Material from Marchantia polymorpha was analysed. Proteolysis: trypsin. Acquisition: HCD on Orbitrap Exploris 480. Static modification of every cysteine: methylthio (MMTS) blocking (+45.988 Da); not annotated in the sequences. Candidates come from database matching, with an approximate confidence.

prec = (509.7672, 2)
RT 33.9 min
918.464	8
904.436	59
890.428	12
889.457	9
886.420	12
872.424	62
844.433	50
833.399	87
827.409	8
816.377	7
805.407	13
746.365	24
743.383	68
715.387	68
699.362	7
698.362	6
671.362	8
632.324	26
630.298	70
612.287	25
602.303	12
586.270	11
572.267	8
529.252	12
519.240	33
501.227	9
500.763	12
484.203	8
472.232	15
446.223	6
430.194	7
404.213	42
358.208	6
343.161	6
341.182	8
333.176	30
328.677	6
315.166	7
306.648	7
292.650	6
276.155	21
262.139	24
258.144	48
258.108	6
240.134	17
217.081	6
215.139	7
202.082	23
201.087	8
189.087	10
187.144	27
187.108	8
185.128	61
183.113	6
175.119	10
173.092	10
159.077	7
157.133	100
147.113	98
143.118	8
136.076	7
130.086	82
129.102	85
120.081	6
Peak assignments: 147.113 (y1), 276.155 (y2), 472.232 (b3), 529.252 (b4), 630.298 (b5), 743.383 (b6), 872.424 (b7), 129.102 (y1-H2O), 130.086 (y1-NH3), 258.144 (y2-H2O), 612.287 (b5-H2O), 306.648 (b5-H2O 2+), 602.303 (a5), 715.387 (a6), 844.433 (a7), 500.763 (precursor-H2O 2+)
Top hit: RWEGTLEK
Est. probability: 0.90
Chemical formula: C45H71N13O14
Monoisotopic mass: 1017.5243 Da
Precursor error: -4.4 ppm
Bond coverage: 5 of 7
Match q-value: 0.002
Measured neutral mass: 1017.520 Da
Likely also present: IASNLDAADK (2+, m/z 509.26): 185.128 (b2), 262.139 (y2), 333.176 (y3), 404.213 (y4), 519.240 (y5), 632.324 (y6), 746.365 (y7), 833.399 (y8), 904.436 (y9)